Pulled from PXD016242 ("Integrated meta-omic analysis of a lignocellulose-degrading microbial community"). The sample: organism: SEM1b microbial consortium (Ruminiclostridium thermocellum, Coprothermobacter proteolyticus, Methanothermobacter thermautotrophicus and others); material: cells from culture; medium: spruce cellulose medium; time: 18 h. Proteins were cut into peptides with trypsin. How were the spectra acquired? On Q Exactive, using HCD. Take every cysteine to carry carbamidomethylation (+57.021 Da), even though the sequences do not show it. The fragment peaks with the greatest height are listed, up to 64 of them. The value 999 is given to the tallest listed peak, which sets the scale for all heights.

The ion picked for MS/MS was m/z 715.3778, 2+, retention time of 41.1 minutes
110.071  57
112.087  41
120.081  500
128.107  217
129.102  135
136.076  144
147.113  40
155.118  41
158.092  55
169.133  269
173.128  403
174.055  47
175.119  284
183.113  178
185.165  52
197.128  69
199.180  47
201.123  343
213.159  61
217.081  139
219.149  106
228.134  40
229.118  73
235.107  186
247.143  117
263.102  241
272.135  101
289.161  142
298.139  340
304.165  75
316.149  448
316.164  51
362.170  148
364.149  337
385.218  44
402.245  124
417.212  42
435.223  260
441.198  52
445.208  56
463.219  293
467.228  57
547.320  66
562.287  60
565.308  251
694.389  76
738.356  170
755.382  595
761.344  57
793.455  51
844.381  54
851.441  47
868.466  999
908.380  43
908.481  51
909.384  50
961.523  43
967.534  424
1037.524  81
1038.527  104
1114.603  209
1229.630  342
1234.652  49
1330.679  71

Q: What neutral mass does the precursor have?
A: 1428.741 Da, which is the difference m/z − 1.00728 multiplied by 2.

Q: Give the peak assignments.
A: 868.466 y6, 755.382 y5, 120.081 Imm-F, 316.149 b3, 967.534 y7, 173.128 a2, 201.123 b2, 1229.630 y9, 298.139 b3-H2O, 364.149 int(TDF), 463.219 b4, 175.119 y1, 435.223 a4, 565.308 y4, 263.102 int(DF), 1114.603 y8, 235.107 int(DF-CO), 183.113 b2-H2O, 738.356 y5-NH3, 362.170 int(DFV), 136.076 Imm-Y, 289.161 y2, 217.081 int(TD), 402.245 y3, 247.143 int(FV), 219.149 int(FV-CO), 272.135 y2-NH3, 304.165 int(IW[Trp->Kynurenin]), 1330.679 y10, 213.159 int(VI), 562.287 b5, 467.228 int(IW[Trp->Kynurenin]Y), 445.208 b4-H2O, 158.092 y1-NH3, 185.165 int(VI-CO), 851.441 y6-NH3, 385.218 y3-NH3, 112.087 Imm-R-NH3, 228.134 int(LN)

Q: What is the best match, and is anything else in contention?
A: VTDFVIW[Trp->Kynurenin]YLNR - probable

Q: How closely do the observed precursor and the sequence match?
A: The deviation from the calculated m/z of 715.3774 is +0.6 ppm.

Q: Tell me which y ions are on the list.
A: y1, y2, y3, y4, y5, y6, y7, y8, y9 and y10.

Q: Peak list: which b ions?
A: b2, b3, b4 and b5.

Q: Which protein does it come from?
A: 4-aminobutyrate aminotransferase (COPRO5265_1072, B5Y9D6, Coprothermobacter proteolyticus), residues 197 to 207.